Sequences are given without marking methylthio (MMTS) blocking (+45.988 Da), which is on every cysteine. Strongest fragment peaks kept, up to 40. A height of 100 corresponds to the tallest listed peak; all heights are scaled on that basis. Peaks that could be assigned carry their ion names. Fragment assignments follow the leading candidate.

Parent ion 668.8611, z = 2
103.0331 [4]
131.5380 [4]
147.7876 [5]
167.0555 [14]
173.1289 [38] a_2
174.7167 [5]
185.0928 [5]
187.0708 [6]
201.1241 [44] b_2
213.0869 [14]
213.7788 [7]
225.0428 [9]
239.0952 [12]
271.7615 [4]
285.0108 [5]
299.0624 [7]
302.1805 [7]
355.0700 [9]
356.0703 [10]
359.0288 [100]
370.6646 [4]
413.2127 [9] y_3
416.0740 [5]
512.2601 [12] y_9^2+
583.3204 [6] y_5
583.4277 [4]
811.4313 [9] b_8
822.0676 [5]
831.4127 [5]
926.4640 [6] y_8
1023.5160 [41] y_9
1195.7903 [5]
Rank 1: SLLPDVEGLHEK - confident, 99%
Molecular formula: C59H97N15O20 | Calculated monoisotopic mass: 1335.7034 Da | Precursor mass error: +3.2 ppm | Backbone bonds with an ion: 6 of 11 | Protein match: Laminin subunit alpha-4 (Lama4, P97927) | Taxon: Mus musculus | Order not shown by the fragments: S1-L2, D5-E7, H10-K12

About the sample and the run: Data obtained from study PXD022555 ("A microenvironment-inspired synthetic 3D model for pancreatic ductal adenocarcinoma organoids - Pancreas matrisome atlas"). Sample species: Mus musculus. Experimental condition: strain: C57BL/6; material: pancreas; health: normal; extract: extracellular matrix proteins. Digestion was done with trypsin. MS instrument: Q Exactive HF-X.